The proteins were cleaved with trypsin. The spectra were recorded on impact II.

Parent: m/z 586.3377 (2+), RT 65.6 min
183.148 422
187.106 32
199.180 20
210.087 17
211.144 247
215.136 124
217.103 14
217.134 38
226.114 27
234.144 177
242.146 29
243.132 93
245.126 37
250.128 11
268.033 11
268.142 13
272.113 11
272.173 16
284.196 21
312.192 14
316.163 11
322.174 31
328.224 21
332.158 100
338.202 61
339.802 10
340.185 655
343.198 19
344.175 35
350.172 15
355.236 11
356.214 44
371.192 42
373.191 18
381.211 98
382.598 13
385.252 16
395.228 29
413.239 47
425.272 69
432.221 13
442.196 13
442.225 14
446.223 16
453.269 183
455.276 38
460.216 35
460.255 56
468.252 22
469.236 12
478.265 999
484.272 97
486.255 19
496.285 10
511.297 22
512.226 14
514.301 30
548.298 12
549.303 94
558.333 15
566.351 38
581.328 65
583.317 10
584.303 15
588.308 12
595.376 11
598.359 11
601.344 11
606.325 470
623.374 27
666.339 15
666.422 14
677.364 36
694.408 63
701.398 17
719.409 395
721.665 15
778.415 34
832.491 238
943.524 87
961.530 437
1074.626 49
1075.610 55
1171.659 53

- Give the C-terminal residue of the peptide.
  The residue is lysine (K).

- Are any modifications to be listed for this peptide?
  Negative.

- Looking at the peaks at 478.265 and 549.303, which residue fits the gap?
  Delta = 71.038; match: alanine (A) (residue mass 71.037).

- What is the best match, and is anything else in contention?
  * PIEIIGAPFSK | near certain

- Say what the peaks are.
  478.265: y4, 340.185: b3, 606.325: y6, 961.530: y9, 183.148: a2, 719.409: y7, 211.144: b2, 832.491: y8, 453.269: b4, 234.144: y2, 215.136: internal-IE-28, 332.158: internal-PFS, 381.211: y3, 549.303: y5, 243.132: internal-IE, 943.524: y9-18, 425.272: a4, 694.408: b7, 460.255: y4-18, 1074.626: y10, 413.239: internal-EIIG, 356.214: internal-IEI, 217.134: internal-PF-28, 566.351: b5, 245.126: internal-PF, 322.174: b3-18, 623.374: b6, 284.196: internal-IIG, 701.398: y7-18, 312.192: a3, 588.308: y6-18, 355.236: internal-IIGA, 316.163: internal-APF, 595.376: a6

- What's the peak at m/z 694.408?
  At m/z 694.408: b7, corresponding to the first 7 residues (PIEIIGA), charge 1+.

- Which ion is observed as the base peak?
  m/z 478.265 = y4; the last 4 residues (PFSK), charge 1+.